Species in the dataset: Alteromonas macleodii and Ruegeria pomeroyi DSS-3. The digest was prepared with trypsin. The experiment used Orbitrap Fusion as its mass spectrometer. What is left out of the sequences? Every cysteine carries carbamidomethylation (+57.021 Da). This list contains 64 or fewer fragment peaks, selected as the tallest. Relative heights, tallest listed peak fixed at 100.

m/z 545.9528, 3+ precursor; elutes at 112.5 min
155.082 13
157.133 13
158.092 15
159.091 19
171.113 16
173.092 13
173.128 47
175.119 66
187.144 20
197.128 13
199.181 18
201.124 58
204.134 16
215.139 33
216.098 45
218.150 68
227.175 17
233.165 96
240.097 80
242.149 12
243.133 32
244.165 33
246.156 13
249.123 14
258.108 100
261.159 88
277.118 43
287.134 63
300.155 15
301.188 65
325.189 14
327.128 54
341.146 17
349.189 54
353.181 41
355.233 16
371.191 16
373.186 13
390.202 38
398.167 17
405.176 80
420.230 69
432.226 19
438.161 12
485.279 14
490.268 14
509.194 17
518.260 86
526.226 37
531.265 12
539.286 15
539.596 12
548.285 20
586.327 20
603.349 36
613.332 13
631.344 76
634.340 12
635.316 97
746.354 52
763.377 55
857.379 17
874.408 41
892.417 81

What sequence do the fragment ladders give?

The precursor m/z of 545.9528 at charge 3+ translates to a neutral mass of 1634.837 Da.

Take water plus a proton (19.018) as the start and read the y series from the C-terminus:
y2 218.150: +199.132 = a gap, perhaps A + K
y3 349.189: +131.039 = M
y4 420.230: +71.041 = A
y5 548.285: +128.055 = Q
y6 635.316: +87.031 = S
y7 763.377: +128.061 = Q
y8 892.417: +129.040 = E
From the end of the y ladder to the whole peptide (MH+): 743.43 = a gap that this step does not resolve

b series from the N-terminal end, starting value H+ (1.007):
b2 261.159: +260.152 = a gap, perhaps F + L/I
b3 390.202: +129.043 = E
b4 518.260: +128.058 = Q
b5 631.344: +113.084 = L/I

The complement of y 892.417 lies 113.09 from b 631.344: L/I

Partial sequence: {260.152}EQLLEQSQAM{199.132}. L is written for L/I.

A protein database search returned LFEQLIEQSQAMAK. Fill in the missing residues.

- LF: calculated 260.152, observed 260.152
- AK: calculated 199.132, observed 199.132
The peptide's calculated mass is 1634.834 Da.

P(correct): 0.99
Peak identities:
  218.150 y2 +AK
  349.189 y3 +M
  420.230 y4 +A
  548.285 y5 +Q
  635.316 y6 +S
  763.377 y7 +Q
  892.417 y8 +E
  261.159 b2 +LF
  390.202 b3 +E
  518.260 b4 +Q
  631.344 b5 +L
  201.124 y2-NH3
  746.354 y7-NH3
  373.186 y7-H2O^2
  874.408 y8-H2O
  613.332 b5-H2O
  233.165 a2
  490.268 a4
  603.349 a5
  199.181 internal LI-CO
  215.139 internal IE-CO
  216.098 internal QS
  227.175 internal LI
  240.097 internal EQ-H2O
  242.149 internal QL
  243.133 internal IE
  249.123 internal FE-CO
  258.108 internal EQ
  277.118 internal FE
  287.134 internal SQA
  353.181 internal EQL-H2O
  355.233 internal QLI
  371.191 internal EQL
  405.176 internal FEQ